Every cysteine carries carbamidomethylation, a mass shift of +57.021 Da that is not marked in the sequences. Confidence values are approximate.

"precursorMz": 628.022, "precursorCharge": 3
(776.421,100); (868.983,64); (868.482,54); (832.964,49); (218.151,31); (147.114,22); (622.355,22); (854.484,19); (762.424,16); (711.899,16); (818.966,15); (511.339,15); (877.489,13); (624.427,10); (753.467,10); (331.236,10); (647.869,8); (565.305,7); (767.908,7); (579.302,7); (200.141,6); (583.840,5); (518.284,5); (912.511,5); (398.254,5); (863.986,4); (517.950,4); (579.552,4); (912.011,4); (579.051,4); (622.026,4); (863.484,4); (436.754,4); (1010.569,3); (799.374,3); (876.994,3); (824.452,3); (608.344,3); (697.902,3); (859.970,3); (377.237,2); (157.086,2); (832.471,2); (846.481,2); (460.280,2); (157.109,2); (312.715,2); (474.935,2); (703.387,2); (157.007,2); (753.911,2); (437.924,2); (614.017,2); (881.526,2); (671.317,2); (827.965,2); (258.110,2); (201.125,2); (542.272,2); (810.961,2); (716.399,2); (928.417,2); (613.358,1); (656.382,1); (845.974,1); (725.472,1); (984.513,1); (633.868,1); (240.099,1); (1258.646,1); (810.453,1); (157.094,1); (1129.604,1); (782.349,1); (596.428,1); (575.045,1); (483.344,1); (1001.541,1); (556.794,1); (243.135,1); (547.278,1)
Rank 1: RAAVLLEQERQQEIAK
Estimated probability: 99%
PTMs: none; Protein: Splicing factor 3B subunit 2 (SF3B2, Q13435); Protein's organism: Homo sapiens; Precursor neutral mass: 1881.044 Da
Ions assigned:
y_1 +K	147.114
y_2 +A	218.151
y_3 +I	331.236
y_4 +E	460.280
y_6 +QQ	716.399
y_7 2+ +R	436.754
y_8 +E	1001.541
y_9 +Q	1129.604
y_9 2+	565.305
y_10 +E	1258.646
y_14 2+	827.965
y_15 2+ +A	863.484
b_4	398.254
b_5 +L	511.339
b_6 +L	624.427
b_6 2+	312.715
b_7 +E	753.467
b_7 2+	377.237
b_8 +Q	881.526
b_9 +E	1010.569
b_10 2+ +R	583.840
b_11 2+ +Q	647.869
b_12 2+ +Q	711.899
b_13 2+ +E	776.421
b_14 2+ +I	832.964
b_15 2+ +A	868.482
y_2-H2O	200.141
y_2-NH3	201.125
y_7-H2O	854.484
y_8-NH3	984.513
y_9-NH3 2+	556.794
y_14-H2O 2+	818.966
b_12-NH3 2+	703.387
b_13-NH3 2+	767.908
b_14-NH3 2+	824.452
b_15-NH3 2+	859.970
a_5	483.344
a_6	596.428
a_7	725.472
precursor-H2O 3+	622.026
precursor-NH3 3+	622.355
EQ-H2O internal	240.099
LE internal	243.135
EQ internal	258.110
QERQ internal	542.272
y_15 2+ iso1	863.986
b_15 2+ iso1	868.983

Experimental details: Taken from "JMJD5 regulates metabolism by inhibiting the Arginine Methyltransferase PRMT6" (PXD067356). Organisms in this study: Homo sapiens and Mus musculus. The sample: genotype: JMJD5 catalytically dead mutant. Digestion of the proteins employed trypsin. Run on Orbitrap Fusion Lumos, fragmented with HCD.